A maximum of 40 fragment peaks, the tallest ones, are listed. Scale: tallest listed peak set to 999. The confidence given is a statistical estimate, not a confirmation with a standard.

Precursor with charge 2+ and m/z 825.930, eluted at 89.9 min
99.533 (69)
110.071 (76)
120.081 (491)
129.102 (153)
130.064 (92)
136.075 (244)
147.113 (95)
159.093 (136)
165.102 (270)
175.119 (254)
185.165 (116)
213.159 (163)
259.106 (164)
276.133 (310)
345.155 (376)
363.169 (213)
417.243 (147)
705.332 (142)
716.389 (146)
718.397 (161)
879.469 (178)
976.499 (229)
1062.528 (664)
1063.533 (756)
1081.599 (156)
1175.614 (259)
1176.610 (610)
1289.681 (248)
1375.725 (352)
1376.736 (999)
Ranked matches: {"FQSLLSEQMGILER": 0.99}
PTMs: none; Chemical formula: C72H119N19O23S; Calculated mass: 1649.8447 Da; Share of listed intensity explained: 50%; Bonds covered: 7 of 13; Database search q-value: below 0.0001; Source protein: Arginyl-tRNA synthetase (TGME49_270690, S8GIW4); Organism: Toxoplasma gondii; Neutral mass: 1649.845 Da; Order taken from the database: F1-Q2, S6-Q8, M9-I11, L12-E13
Labelled peaks: {"1063.533": "y9 13C", "1062.528": "y9", "120.081": "imm. F", "345.155": "b3-H2O", "1375.725": "y12", "276.133": "b2", "1175.614": "y10", "175.119": "y1", "363.169": "b3", "259.106": "b2-NH3", "718.397": "y6", "417.243": "y3"}

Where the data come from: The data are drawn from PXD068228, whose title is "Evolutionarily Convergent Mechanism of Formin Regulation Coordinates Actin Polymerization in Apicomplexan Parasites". The analysed material came from Toxoplasma gondii ME49. Recorded for this sample: strain: ME49; extract: in-gel tryptic digest. Cleavage enzyme: trypsin. MS used: Orbitrap Eclipse.